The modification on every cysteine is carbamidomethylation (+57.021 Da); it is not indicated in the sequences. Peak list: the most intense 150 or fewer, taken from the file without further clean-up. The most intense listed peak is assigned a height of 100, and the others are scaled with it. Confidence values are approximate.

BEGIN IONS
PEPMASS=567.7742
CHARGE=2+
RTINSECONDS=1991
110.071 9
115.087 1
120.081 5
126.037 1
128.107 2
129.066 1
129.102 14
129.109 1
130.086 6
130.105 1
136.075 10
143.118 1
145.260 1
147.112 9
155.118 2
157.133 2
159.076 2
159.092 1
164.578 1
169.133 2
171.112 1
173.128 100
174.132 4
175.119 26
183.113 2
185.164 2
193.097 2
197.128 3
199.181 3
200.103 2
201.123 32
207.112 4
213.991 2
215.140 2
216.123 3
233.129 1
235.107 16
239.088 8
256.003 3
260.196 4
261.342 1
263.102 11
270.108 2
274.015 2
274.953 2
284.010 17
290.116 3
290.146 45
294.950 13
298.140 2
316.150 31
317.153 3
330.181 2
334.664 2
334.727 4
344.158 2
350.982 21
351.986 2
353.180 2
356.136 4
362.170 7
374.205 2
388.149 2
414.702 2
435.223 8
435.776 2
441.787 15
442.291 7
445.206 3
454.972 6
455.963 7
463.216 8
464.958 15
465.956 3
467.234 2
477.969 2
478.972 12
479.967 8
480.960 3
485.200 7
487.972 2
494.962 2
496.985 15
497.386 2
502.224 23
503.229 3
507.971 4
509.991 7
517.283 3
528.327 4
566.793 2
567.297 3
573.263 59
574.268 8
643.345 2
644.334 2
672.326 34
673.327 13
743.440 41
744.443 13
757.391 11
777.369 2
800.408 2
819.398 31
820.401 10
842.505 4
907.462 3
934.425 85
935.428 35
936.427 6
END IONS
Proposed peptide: TVDFVAPDDR (high, 99%)
Modifications: none
Molecular formula: C49H75N13O18
Theoretical neutral mass: 1133.5353 Da
Explained intensity: 61%
Bonds covered: 7 of 9
Source protein: tRNA-dihydrouridine(20) synthase [NAD(P)+]-like (DUS2, Q9NX74)
Location: 62-71
Organism: Homo sapiens
Neutral mass: 1133.534 Da
Order taken from the database: T1-V2, P7-D8
Identified fragments: imm. F (120.081); int VA-CO (143.118); int VA (171.112); a2+ (173.128); a2+ isotope (174.132); y1+ (175.119); b2-H2O+ (183.113); b2+ (201.123); int DF-CO (235.107); int DF (263.102); y2+ (290.146); b3-H2O+ (298.140); b3+ (316.150); b3+ isotope (317.153); int VDF (362.170); y3-NH3+ (388.149); a4+ (435.223); b4-H2O+ (445.206); b4+ (463.216); y4-NH3+ (485.200); y4+ (502.224); y4+ isotope (503.229); y5+ (573.263); y5+ isotope (574.268); y6+ (672.326); y6+ isotope (673.327); y7+ (819.398); y7+ isotope (820.401); y8+ (934.425); y8+ isotope (935.428); y8+ 2nd isotope (936.427)

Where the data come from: Taxonomy: Homo sapiens. Fragment ions were generated by HCD.